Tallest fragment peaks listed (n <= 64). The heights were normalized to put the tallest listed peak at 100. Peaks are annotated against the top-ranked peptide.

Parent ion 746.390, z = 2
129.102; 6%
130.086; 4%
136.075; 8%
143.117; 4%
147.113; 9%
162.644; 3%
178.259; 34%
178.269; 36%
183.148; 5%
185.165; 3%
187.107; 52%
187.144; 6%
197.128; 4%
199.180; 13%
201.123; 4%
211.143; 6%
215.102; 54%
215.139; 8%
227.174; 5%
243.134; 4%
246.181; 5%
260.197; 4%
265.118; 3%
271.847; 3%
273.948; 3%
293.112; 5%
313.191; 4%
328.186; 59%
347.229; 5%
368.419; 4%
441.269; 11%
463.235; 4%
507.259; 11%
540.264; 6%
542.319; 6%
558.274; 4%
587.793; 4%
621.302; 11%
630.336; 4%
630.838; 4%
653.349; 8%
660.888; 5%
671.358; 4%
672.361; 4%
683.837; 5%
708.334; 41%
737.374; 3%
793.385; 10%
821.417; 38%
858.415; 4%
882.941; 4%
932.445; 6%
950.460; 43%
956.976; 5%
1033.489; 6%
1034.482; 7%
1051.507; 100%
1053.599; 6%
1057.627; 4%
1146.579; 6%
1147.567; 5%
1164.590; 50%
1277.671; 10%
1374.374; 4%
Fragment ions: 147.11 is y1+ +K, 246.18 is y2+ +V, 347.23 is y3+ +T, 507.26 is y4+ +C(+57.02), 621.30 is y5+ +N, 708.33 is y6+ +S, 821.42 is y7+ +L, 950.46 is y8+ +E, 1051.51 is y9+ +T, 1164.59 is y10+ +L, 1277.67 is y11+ +L, 215.10 is b2+ +DV, 328.19 is b3+ +L, 441.27 is b4+ +L, 542.32 is b5+ +T, 671.36 is b6+ +E, 129.10 is y1-H2O+, 130.09 is y1-NH3+, 932.45 is y8-H2O+, 1033.49 is y9-H2O+, 1034.48 is y9-NH3+, 1146.58 is y10-H2O+, 1147.57 is y10-NH3+, 630.34 is y11-H2O++, 653.35 is b6-H2O+, 187.11 is a2+, 187.14 is int LT-CO, 197.13 is int LT-H2O, 199.18 is int LL-CO, 201.12 is int LS, 215.14 is int LT, 227.17 is int LL, 243.13 is int EL, 630.84 is y11-H2O++ iso1
Candidates: {"DVLLTELSNC(+57.02)TVK": "confident, 99%"}
PTMs: carbamidomethylation on C10; Theoretical neutral mass: 1490.7650 Da; Neutral mass: 1490.765 Da; Order not fixed by the main ion series: D1-V2

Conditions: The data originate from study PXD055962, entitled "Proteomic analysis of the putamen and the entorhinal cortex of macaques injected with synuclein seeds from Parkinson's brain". Digestion protease: trypsin. Fragmentation: HCD; instrument: Orbitrap Fusion Lumos.